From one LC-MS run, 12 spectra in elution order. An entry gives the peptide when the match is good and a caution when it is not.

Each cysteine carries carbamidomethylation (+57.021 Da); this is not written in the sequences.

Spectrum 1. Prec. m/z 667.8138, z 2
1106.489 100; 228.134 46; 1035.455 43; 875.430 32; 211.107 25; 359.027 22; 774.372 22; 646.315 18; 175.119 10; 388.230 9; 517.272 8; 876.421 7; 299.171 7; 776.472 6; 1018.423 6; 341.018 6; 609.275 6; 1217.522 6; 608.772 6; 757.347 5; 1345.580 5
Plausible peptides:
1) VQACTQEEVNR picked at isotope +1, probability 0.99
Calculated monoisotopic mass: 1332.6092 Da; Cleavages seen: 7 of 10; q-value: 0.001; Protein: NADP-dependent glyceraldehyde-3-phosphate dehydrogenase (KK1_032683, A0A151RT76); Residues: 47-57; Neutral mass: 1333.613 Da (M+1 peak)
Annotated peaks:
y1 +R 175.119
y3 +VN 388.230
y4 +E 517.272
y5 +E 646.315
y6 +Q 774.372
y8 +CT 1035.455
y9 +A 1106.489
b2 +VQ 228.134
b3 +A 299.171
y6-NH3 757.347
y8-NH3 1018.423
y10-NH3 1217.522
y10-H2O²⁺ 608.772
b2-NH3 211.107
y10-H2O²⁺ iso1 609.275

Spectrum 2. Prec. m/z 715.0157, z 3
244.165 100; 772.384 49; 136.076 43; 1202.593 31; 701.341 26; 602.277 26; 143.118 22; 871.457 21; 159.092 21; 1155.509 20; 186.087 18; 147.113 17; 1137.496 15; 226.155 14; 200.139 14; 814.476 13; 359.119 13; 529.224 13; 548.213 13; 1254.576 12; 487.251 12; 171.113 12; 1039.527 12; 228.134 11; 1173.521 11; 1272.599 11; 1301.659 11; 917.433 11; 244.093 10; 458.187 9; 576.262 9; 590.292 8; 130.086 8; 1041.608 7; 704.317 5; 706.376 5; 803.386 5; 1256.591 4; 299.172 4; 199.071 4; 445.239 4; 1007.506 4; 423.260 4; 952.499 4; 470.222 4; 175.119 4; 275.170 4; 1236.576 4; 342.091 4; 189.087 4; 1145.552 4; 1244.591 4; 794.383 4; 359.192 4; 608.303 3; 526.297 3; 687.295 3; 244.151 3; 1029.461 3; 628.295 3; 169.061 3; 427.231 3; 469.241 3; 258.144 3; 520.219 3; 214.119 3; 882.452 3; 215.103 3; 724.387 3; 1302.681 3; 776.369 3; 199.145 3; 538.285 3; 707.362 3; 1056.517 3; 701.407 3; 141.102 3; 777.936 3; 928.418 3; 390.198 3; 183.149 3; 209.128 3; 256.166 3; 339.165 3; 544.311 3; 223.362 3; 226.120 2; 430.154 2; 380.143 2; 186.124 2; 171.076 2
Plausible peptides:
1) ESYWYK(+14.02)GTGSVVAVDQDPK, probability 0.85
Calculated monoisotopic mass: 2142.0269 Da; Cleavages seen: 13 of 18; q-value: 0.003; Protein: Uncharacterized protein (KK1_035728, A0A151RJW2); Residues: 88-106; Neutral mass: 2142.025 Da
Annotated peaks:
y1 +K 147.113
y2 +P 244.165
y3 +D 359.192
y4 +Q 487.251
y5 +D 602.277
y6 +V 701.341
y7 +A 772.384
y8 +V 871.457
y16²⁺ 882.452
y18²⁺ +SY 1007.506
b3 +ESY 380.143
b7 928.418
b8 +T 1029.461
b10 +GS 1173.521
b11 +V 1272.599
y1-NH3 130.086
y2-H2O 226.155
y4-H2O 469.241
y4-NH3 470.222
y9-H2O 952.499
b2-H2O 199.071
b4-H2O 548.213
b10-H2O 1155.509
b11-H2O 1254.576
a2 189.087
a11 1244.591
internal-VA-CO 143.118
internal-VA 171.113
internal-VV 199.145
internal-K(+14.02)G 200.139
internal-VD 215.103
internal-DQ 244.093
internal-DQD 359.119
internal-VDQD 458.187
imm Y 136.076
imm W 159.092

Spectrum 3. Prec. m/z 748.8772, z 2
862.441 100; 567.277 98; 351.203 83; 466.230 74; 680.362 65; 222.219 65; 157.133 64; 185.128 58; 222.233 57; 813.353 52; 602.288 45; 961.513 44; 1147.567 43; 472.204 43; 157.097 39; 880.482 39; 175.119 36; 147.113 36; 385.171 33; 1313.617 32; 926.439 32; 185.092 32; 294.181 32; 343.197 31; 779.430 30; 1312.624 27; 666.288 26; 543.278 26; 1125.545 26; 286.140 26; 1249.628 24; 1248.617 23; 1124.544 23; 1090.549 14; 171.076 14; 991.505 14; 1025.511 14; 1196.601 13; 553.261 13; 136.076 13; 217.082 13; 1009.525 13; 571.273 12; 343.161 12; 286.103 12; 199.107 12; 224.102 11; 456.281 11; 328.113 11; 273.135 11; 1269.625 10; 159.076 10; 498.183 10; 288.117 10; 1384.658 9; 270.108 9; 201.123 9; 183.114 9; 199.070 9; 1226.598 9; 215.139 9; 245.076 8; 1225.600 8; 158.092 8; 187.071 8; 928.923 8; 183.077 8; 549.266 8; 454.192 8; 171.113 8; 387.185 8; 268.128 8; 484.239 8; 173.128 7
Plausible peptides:
1) IASTDETVITN(+0.98)GFK, probability 0.99
Calculated monoisotopic mass: 1495.7406 Da; Cleavages seen: 12 of 13; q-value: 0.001; Protein: Patellin-3 (KK1_022437, A0A151TP77); Residues: 410-423; Neutral mass: 1495.740 Da
Annotated peaks:
y1 +K 147.113
y2 +F 294.181
y3 +G 351.203
y4 +N(+0.98) 466.230
y5 +T 567.277
y6 +I 680.362
y7 +V 779.430
y8 +T 880.482
y9 +E 1009.525
y10 +D 1124.544
y11 +T 1225.600
y12 +S 1312.624
b2 +IA 185.128
y5-H2O 549.266
y9-H2O 991.505
a2 157.133
internal-ITN(+0.98)G 387.185
y10 iso1 1125.545
y11 iso1 1226.598
y12 iso1 1313.617

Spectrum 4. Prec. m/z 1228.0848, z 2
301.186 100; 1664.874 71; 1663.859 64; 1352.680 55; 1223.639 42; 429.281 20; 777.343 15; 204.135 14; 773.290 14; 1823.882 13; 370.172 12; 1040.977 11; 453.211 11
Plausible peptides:
1) GTGTAN(+0.98)QCPTIEGGVESFAFKPGK picked at isotope +1, probability 0.70
2) GTGTANQ(+0.98)CPTIEGGVESFAFKPGK picked at isotope +1, probability 0.20
Protein: Oxygen-evolving enhancer protein 1, chloroplastic (KK1_012998, A0A151TI42); Residues: 103-126; Neutral mass: 2454.155 Da (M+1 peak)
Annotated peaks for the leading candidate:
y2 +GK 204.135
y3 +P 301.186
y4 +K 429.281
y12 1223.639
y13 +E 1352.680
y16 +PTI 1663.859
y17 +C 1823.882
b5-H2O 370.172
b8-H2O 773.290
internal-SFAF 453.211
y16 iso1 1664.874

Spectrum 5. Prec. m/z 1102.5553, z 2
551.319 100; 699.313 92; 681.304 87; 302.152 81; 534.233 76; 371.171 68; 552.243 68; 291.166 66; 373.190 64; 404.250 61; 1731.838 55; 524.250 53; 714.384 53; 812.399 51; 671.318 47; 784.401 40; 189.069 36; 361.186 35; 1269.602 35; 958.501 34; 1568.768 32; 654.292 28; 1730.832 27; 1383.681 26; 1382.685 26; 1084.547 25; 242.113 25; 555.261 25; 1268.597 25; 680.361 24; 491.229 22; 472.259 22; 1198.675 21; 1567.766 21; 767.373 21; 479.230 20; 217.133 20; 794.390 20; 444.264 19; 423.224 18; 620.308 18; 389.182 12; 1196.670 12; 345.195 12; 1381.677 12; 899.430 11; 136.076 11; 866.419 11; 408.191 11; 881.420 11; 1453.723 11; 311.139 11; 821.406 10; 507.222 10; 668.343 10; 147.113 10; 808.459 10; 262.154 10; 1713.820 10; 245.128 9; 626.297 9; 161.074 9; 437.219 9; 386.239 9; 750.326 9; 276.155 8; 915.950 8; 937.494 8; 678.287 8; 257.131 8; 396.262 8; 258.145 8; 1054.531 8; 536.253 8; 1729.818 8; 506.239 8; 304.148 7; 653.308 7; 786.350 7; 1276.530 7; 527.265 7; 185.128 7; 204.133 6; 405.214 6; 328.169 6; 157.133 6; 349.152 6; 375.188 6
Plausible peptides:
1) GMLAVYNALSEDEKKEFEK picked at isotope +3, probability 0.75
2) GMLAVYN(+0.98)ALSEDEKKEFEK picked at isotope +2, probability 0.15
Protein: Ketol-acid reductoisomerase, chloroplastic (KK1_028645, A0A151S497); Residues: 347-365; Neutral mass: 2203.096 Da (M+3 peak)
Annotated peaks for the leading candidate:
y1 +K 147.113
y2 +E 276.155
y3 +F 423.224
y5 +KE 680.361
y6 +K 808.459
y7 +E 937.494
y10 +SED 1268.597
y11 +L 1381.677
y14 +YNA 1729.818
b2 +GM 189.069
b3 +L 302.152
b4 +A 373.190
b5 +V 472.259
y2-H2O 258.145
y3-H2O 405.214
y10-NH3²⁺ 626.297
b16-NH3²⁺ 881.420
a2 161.074
a4 345.195
a5 444.264
imm Y 136.076
y10 iso1 1269.602
y11 iso1 1382.685
y11 iso2 1383.681
y14 iso1 1730.832
y14 iso2 1731.838

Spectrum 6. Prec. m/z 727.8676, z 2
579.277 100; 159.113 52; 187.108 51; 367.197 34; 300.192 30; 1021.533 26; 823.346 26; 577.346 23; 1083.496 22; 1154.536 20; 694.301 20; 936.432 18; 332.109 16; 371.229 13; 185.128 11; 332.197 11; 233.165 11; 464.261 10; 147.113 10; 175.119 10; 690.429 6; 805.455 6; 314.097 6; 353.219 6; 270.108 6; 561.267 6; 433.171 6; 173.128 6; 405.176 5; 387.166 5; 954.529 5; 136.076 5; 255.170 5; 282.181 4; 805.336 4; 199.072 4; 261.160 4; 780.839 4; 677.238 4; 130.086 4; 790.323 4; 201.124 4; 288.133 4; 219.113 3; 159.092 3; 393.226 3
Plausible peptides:
1) SVIAFIEDPDGYK picked at isotope +1, probability 0.99
Calculated monoisotopic mass: 1452.7137 Da; Cleavages seen: 9 of 12; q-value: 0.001; Protein: Lactoylglutathione lyase (KK1_016150, A0A151T3M1); Residues: 196-208; Neutral mass: 1453.721 Da (M+1 peak)
Annotated peaks:
y1 +K 147.113
y3 +GY 367.197
y5 +PD 579.277
y6 +D 694.301
y7 +E 823.346
y8 +I 936.432
y9 +F 1083.496
y10 +A 1154.536
b2 +SV 187.108
b3 +I 300.192
b4 +A 371.229
y1-NH3 130.086
y5-H2O 561.267
y7-H2O 805.336
b3-H2O 282.181
b4-H2O 353.219
a2 159.113
internal-IA 185.128
internal-AF 219.113
internal-FI-CO 233.165
internal-FI 261.160
internal-PDG 270.108
internal-IAF 332.197
internal-PDGY 433.171
imm Y 136.076

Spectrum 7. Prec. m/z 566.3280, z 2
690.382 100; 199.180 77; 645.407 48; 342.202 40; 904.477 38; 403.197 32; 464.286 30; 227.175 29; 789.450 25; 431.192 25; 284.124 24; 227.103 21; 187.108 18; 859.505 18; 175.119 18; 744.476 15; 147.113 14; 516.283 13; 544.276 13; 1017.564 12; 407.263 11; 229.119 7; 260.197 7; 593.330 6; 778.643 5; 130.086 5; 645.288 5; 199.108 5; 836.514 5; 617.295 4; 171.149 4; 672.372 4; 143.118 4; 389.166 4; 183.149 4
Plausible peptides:
1) ILDVPEGFLK picked at isotope +1, probability 0.99
Calculated monoisotopic mass: 1129.6383 Da; Cleavages seen: 9 of 9; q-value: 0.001; Protein: GMP synthase [glutamine-hydrolyzing] (KK1_011888, A0A151TF62); Residues: 394-403; Neutral mass: 1130.641 Da (M+1 peak)
Annotated peaks:
y1 +K 147.113
y2 +L 260.197
y3 +F 407.263
y4 +G 464.286
y5 +E 593.330
y6 +P 690.382
y7 +V 789.450
y8 +D 904.477
y9 +L 1017.564
b2 +IL 227.175
b3 +D 342.202
y1-NH3 130.086
y6-H2O 672.372
a2 199.180
internal-PE-CO 199.108
internal-PE 227.103
internal-LD 229.119
internal-PEG 284.124
internal-PEGF 431.192
internal-PEGFL 544.276

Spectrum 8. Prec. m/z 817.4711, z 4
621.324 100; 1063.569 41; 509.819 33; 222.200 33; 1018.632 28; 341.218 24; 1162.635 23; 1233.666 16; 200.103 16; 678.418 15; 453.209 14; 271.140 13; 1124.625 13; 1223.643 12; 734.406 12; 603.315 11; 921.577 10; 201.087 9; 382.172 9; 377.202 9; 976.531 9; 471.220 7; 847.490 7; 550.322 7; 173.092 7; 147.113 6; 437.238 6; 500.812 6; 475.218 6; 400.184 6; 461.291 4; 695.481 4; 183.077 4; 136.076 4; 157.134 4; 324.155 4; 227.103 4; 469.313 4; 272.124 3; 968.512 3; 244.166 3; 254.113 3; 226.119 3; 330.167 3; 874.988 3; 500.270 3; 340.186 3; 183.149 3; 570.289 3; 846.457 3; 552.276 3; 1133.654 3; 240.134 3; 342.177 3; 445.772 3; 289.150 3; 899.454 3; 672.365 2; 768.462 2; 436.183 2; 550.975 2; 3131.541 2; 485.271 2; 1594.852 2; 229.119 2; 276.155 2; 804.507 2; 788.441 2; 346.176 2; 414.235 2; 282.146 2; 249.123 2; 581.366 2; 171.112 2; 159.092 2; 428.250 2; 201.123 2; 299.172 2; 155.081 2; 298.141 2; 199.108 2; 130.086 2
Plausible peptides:
1) ALKDGIAVEKPIYNHVTGLLDPPELIKPPK picked at isotope +1, probability 0.90
Calculated monoisotopic mass: 3264.8486 Da; Cleavages seen: 12 of 29; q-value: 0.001; Protein: Phosphoribulokinase (KK1_000611, A0A151SI13); Residues: 151-180; Neutral mass: 3265.855 Da (M+1 peak)
Annotated peaks:
y1 +K 147.113
y2 +P 244.166
y3 +P 341.218
y3²⁺ 171.112
y4 +K 469.313
y6 +LI 695.481
y8 +PE 921.577
y8²⁺ 461.291
y9 +P 1018.632
y9²⁺ 509.819
y10 +D 1133.654
b4 428.250
b5 +G 485.271
b8 +IAV 768.462
b16²⁺ 874.988
b21²⁺ 1124.625
y1-NH3 130.086
y9-H2O²⁺ 500.812
a2 157.134
internal-PPE 324.155
internal-PEL 340.186
internal-LKDG 414.235
internal-PPEL 437.238
internal-PPELI 550.322
internal-PELIK 581.366
internal-PPELIK 678.418
imm Y 136.076

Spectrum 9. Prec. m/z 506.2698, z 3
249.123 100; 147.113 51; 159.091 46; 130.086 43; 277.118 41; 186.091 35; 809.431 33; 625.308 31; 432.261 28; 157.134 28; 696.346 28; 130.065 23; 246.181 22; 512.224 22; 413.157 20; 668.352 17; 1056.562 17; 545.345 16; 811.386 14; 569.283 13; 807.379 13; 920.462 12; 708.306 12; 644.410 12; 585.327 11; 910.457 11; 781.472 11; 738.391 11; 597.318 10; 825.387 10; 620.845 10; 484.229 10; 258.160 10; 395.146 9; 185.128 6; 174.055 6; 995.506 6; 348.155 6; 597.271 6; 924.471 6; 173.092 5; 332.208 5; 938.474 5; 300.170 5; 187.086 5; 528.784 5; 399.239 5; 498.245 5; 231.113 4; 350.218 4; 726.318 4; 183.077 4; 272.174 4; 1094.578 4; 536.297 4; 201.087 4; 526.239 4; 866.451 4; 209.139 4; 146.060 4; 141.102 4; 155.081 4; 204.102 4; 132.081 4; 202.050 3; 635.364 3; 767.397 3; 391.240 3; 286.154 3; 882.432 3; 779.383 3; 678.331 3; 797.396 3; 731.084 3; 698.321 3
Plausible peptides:
1) FEALGW(+31.99)HVIWVK, probability 0.90
Calculated monoisotopic mass: 1515.7874 Da; Cleavages seen: 9 of 11; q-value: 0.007; Protein: transketolase (KK1_031309, A0A151RWZ7); Residues: 287-298; Neutral mass: 1515.788 Da
Annotated peaks:
y1 +K 147.113
y2 +V 246.181
y3 +W 432.261
y4 +I 545.345
y5 +V 644.410
y6 +H 781.472
y6²⁺ 391.240
y8 +GW(+31.99) 1056.562
y8²⁺ 528.784
y9²⁺ +L 585.327
y10²⁺ +A 620.845
b2 +FE 277.118
b3 +A 348.155
y1-NH3 130.086
a2 249.123
internal-AL-CO 157.134
internal-EA-CO 173.092
internal-EA-H2O 183.077
internal-AL 185.128
internal-EA 201.087
internal-WV-CO 258.160
internal-IW-CO 272.174
internal-WV 286.154
internal-IW 300.170
internal-HVI 350.218
internal-VIW 399.239
internal-GW(+31.99)H 413.157
internal-GW(+31.99)HV 512.224
internal-LGW(+31.99)H 526.239
internal-HVIW 536.297
imm W 159.091

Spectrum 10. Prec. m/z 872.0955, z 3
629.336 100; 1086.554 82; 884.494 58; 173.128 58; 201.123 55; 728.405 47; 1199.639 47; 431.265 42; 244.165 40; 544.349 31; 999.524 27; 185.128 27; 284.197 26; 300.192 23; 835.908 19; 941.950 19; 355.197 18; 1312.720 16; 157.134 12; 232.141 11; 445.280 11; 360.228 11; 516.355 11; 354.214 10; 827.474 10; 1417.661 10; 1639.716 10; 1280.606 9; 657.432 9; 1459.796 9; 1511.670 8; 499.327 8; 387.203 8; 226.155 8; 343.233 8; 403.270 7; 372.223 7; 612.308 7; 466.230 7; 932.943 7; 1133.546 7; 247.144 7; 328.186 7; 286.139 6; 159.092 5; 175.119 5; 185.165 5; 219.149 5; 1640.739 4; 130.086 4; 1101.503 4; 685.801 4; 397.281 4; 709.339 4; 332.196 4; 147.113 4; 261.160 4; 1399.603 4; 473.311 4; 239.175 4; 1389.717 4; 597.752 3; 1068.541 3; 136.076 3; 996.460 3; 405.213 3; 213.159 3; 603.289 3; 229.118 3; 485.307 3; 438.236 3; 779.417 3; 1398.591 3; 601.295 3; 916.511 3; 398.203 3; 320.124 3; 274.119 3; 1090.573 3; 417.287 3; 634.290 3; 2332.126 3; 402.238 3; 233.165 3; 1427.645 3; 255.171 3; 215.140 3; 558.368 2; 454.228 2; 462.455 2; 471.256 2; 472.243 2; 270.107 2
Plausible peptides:
1) SIVLDGFPN(+0.98)GPVHFTCNSWIQPK, probability 0.90
Calculated monoisotopic mass: 2613.2686 Da; Cleavages seen: 12 of 22; Protein: Lipoxygenase (KK1_043046, A0A151R074); Residues: 176-198; Neutral mass: 2613.265 Da
Annotated peaks:
y1 +K 147.113
y2 +P 244.165
y3 +Q 372.223
y4 +I 485.307
y9 1133.546
y10 +F 1280.606
y11 +H 1417.661
y11²⁺ 709.339
y14²⁺ +GPV 835.908
y16²⁺ +PN(+0.98) 941.950
y19²⁺ +DGF 1101.503
b2 +SI 201.123
b3 +V 300.192
y1-NH3 130.086
y2-H2O 226.155
y3-H2O 354.214
y3-NH3 355.197
y16-H2O²⁺ 932.943
a2 173.128
internal-PN(+0.98)G 270.107
internal-LDG 286.139
internal-DGF 320.124
internal-VLD 328.186
internal-SWI 387.203
internal-PN(+0.98)GPV 466.230
internal-PN(+0.98)GPVH 603.289
imm W 159.092

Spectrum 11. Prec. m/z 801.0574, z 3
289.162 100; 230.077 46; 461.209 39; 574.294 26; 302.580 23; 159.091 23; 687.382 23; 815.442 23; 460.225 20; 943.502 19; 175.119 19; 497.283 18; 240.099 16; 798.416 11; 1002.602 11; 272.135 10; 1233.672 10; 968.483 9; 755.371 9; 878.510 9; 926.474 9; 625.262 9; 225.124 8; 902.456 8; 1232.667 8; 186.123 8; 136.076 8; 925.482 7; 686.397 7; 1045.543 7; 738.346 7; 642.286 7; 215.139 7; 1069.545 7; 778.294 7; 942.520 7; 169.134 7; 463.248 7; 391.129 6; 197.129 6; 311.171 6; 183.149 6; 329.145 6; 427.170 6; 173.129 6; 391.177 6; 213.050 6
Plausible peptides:
1) DNVGQQINVTCEVQQLLGN(+0.98)NR picked at isotope +1, probability 0.90
Calculated monoisotopic mass: 2399.1499 Da; Cleavages seen: 13 of 20; Protein: ATP synthase subunit beta, chloroplastic (atpB, A0A1D8DBZ8); Residues: 53-73; Neutral mass: 2400.150 Da (M+1 peak)
Annotated peaks:
y1 +R 175.119
y2 +N 289.162
y4 +GN(+0.98) 461.209
y5 +L 574.294
y6 +L 687.382
y7 +Q 815.442
y8 +Q 943.502
b2 +DN 230.077
b3 +V 329.145
b6 +GQQ 642.286
b7 +I 755.371
b9 +NV 968.483
b10 +T 1069.545
y2-NH3 272.135
y7-NH3 798.416
y8-NH3 926.474
b2-NH3 213.050
b6-NH3 625.262
b7-NH3 738.346
internal-TCE 391.129

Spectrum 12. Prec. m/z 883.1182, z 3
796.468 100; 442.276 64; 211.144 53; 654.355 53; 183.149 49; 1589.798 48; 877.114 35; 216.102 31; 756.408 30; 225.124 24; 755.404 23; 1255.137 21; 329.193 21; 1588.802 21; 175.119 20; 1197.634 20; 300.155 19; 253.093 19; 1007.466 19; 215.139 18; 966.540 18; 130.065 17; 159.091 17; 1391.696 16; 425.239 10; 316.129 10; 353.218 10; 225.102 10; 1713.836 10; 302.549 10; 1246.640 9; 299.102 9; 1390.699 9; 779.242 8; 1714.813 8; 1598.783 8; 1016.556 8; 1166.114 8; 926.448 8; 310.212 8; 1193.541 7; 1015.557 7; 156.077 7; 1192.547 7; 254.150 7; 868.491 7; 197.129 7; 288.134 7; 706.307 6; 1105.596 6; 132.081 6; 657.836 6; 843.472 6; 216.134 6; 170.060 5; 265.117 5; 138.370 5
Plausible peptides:
1) WEPLVDTSKPTPYDFLTPDLPGR picked at isotope +3, probability 0.90
Calculated monoisotopic mass: 2643.3221 Da; Cleavages seen: 10 of 22; Protein: isoamylase (KK1_023884, A0A151TKF6); Residues: 735-757; Neutral mass: 2646.333 Da (M+3 peak)
Annotated peaks:
y1 +R 175.119
y3 +PG 329.193
y4 +L 442.276
y6 +PD 654.355
y7 +T 755.404
y8 +L 868.491
y9 +F 1015.557
y12 +PYD 1390.699
y14 +PT 1588.802
b2 +WE 316.129
a2 288.134
internal-PLV 310.212
internal-PLVD 425.239
imm W 159.091
y7 iso1 756.408
y9 iso1 1016.556
y12 iso1 1391.696
y14 iso1 1589.798

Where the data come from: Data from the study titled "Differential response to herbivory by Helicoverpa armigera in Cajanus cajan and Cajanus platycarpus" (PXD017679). Species: Cajanus cajan. Conditions of this sample: material: leaf. Enzyme used for proteolysis: trypsin. Data acquired on Q Exactive HF.